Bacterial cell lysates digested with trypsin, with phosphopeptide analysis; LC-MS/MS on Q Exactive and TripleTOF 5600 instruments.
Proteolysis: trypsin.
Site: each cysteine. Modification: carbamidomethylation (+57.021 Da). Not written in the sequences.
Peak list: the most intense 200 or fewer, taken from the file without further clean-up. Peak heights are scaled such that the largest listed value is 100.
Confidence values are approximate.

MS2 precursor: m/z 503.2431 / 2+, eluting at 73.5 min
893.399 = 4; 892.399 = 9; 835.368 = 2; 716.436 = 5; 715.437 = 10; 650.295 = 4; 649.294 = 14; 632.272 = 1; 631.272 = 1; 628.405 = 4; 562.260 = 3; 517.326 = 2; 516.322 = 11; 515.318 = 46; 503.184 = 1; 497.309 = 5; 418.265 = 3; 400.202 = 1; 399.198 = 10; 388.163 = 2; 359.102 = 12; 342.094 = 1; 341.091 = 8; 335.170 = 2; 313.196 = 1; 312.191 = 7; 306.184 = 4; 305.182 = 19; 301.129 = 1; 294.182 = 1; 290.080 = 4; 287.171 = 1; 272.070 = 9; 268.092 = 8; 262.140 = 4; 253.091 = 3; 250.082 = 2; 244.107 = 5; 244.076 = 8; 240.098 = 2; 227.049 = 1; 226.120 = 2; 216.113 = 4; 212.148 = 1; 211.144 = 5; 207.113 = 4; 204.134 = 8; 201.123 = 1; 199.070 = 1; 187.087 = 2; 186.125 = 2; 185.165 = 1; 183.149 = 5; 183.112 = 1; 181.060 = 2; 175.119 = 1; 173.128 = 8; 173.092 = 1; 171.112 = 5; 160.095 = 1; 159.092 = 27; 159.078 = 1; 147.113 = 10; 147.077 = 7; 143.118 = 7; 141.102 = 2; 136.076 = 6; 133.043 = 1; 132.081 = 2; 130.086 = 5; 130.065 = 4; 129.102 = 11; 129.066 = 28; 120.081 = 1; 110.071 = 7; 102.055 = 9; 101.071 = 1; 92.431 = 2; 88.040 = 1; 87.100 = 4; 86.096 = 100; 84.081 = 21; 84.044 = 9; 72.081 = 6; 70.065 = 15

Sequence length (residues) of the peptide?
8 residues long.

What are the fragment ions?
147.113 y1
262.140 y2
399.198 y3
562.260 y4
649.294 y5
835.368 y6
892.399 y7
171.112 b2
129.102 y1-H2O
130.086 y1-NH3
632.272 y5-NH3
143.118 a2
388.163 int(SYH)
84.081 immonium K-NH3
86.096 immonium L/I
88.040 immonium D
110.071 immonium H
136.076 immonium Y
159.092 immonium W
87.100 immonium L/I 13C
160.095 immonium W 13C
400.202 y3 13C
650.295 y5 13C
893.399 y7 13C

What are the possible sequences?
LGWSYHDK [99%]
Likely co-fragmented peptide: ECSLPLTGK, 2+, precursor 502.76. Ions: y2 204.134, b2 290.080, y3 305.182, y4 418.265, y5 515.318, y6 628.405, y7 715.437